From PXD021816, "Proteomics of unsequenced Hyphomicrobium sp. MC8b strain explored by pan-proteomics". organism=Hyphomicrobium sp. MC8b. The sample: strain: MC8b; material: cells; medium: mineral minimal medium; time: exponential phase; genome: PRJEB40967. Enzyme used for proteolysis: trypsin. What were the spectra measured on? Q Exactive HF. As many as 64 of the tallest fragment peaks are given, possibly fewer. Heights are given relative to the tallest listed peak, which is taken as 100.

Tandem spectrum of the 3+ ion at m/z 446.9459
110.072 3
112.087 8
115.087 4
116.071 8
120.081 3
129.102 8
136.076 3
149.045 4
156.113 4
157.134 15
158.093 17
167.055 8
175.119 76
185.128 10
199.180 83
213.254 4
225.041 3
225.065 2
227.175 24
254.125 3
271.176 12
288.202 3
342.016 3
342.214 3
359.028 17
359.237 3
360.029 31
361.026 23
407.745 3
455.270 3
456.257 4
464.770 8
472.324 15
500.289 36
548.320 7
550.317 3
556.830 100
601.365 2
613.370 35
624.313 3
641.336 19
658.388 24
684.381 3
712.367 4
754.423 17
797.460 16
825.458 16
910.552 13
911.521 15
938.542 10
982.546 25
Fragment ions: 175.119 [y1 +R], 288.202 [y2 +L], 359.237 [y3 +A], 472.324 [y4 +I], 601.365 [y5 +E], 658.388 [y6 +G], 407.745 [y7(2+) +R], 464.770 [y8(2+) +N], 500.289 [y9(2+) +A], 556.830 [y10(2+) +I], 613.370 [y11(2+) +L], 227.175 [b2 +IL], 158.093 [y1-NH3], 271.176 [y2-NH3], 342.214 [y3-NH3], 797.460 [y7-NH3], 456.257 [y8-NH3(2+)], 982.546 [y9-NH3], 548.320 [y10-NH3(2+)], 199.180 [a2], 157.134 [internal-IA-CO], 185.128 [internal-IA], 455.270 [internal-IANR], 112.087 [immonium R-NH3]
Peptide call: ILIANRGEIALR
Conf.: almost certain, 99%
Alternative assignments: -
Formula: C59H107N19O16
Error: +1.2 ppm
Bond coverage: 11 of 11
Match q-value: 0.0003
Observed mass: 1337.816 Da